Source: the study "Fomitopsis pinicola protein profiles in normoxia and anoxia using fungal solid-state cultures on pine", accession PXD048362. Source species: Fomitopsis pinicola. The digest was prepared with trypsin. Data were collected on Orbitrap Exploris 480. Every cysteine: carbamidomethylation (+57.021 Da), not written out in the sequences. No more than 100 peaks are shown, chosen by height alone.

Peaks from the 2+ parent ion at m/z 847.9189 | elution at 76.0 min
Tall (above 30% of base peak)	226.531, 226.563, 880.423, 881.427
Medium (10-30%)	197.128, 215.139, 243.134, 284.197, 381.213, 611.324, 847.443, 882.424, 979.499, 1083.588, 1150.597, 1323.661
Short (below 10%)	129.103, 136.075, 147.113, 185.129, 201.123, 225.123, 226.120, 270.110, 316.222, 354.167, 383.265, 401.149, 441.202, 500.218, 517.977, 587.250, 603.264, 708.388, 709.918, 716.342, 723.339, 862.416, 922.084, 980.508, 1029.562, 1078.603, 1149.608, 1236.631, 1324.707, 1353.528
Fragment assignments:
mz,ion
147.113,y_1 +K
381.213,y_3 +SF
611.324,y_5 +MV
880.423,y_8 +PGD
979.499,y_9 +V
1149.608,y_11 +GL
1236.631,y_12 +S
1323.661,y_13 +S
243.134,b_2 +EI
603.264,b_6
716.342,b_7 +L
129.103,y_1-H2O
862.416,y_8-H2O
225.123,b_2-H2O
354.167,b_3-H2O
441.202,b_4-H2O
215.139,a_2
197.128,internal VP
270.110,internal PGD
401.149,internal PGDM
500.218,internal PGDMV
587.250,internal PGDMVS
881.427,y_8 13C
882.424,y_8 13C2
980.508,y_9 13C
Match: EIESSGLVPGDMVSFK
How sure: 0.99
Mods: none
Error: -0.0 ppm
Intensity explained: 64%
Backbone bonds with an ion: 10 of 15
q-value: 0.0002
Neutral mass: 1693.823 Da